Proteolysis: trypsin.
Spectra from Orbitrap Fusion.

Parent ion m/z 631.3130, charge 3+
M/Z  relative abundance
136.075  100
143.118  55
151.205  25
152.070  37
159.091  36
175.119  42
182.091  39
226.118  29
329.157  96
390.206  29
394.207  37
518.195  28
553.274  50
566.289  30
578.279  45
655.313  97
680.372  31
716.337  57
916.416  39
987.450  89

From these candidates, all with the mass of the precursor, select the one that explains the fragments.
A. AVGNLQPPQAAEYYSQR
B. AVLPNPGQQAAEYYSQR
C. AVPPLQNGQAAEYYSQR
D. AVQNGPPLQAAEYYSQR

Chosen: A (AVGNLQPPQAAEYYSQR). b and y ion matches: 8 for A, 6 for B, 6 for C and 6 for D.

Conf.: 99%
What each peak is: 136.075 Y immonium, 143.118 a2, 175.119 y1, 226.118 int. QP, 390.206 y3, 394.207 int. PPQA, 553.274 y4, 566.289 b6-NH3, 655.313 y11++, 680.372 b7, 716.337 y5, 916.416 y7, 987.450 y8